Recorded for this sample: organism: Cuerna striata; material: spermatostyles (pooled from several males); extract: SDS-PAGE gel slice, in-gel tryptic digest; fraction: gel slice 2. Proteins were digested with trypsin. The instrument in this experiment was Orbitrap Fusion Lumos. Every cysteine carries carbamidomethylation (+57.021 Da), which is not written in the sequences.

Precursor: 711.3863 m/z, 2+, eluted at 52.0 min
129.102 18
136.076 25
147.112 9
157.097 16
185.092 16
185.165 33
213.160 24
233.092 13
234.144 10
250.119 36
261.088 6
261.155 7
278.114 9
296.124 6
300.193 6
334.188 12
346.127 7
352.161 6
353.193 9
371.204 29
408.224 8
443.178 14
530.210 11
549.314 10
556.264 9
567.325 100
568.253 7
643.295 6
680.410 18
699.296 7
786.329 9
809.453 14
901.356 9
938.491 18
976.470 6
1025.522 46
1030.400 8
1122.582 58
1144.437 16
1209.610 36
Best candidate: LVSPSEEIPVHSK (99%)
Modifications: none
Molecular formula: C63H104N16O21
Monoisotopic mass: 1420.7562 Da
Precursor mass error: +1.3 ppm
Matched intensity: 72%
Bond coverage: 10 of 12
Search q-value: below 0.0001
Precursor neutral mass: 1420.758 Da
Residues the ladder does not order: L1-V2, P9-V10
Peak annotations: 129.102 -> y1-H2O+, 147.112 -> y1+, 157.097 -> int. SP-CO, 185.092 -> int. SP, 185.165 -> a2+, 213.160 -> b2+, 234.144 -> y2+, 300.193 -> b3+, 334.188 -> int. PVH, 346.127 -> int. SEE, 353.193 -> y3-H2O+, 371.204 -> y3+, 443.178 -> int. PSEE, 549.314 -> y5-H2O+, 556.264 -> int. PSEEI, 567.325 -> y5+, 680.410 -> y6+, 809.453 -> y7+, 938.491 -> y8+, 1025.522 -> y9+, 1122.582 -> y10+, 1209.610 -> y11+
Probably mixed in: NYNEDSMCFNK [z=2] - 261.155 -> y2+, 278.114 -> b2+, 408.224 -> y3+, 568.253 -> y4+, 699.296 -> y5+, 786.329 -> y6+, 901.356 -> y7+, 1030.400 -> y8+, 1144.437 -> y9+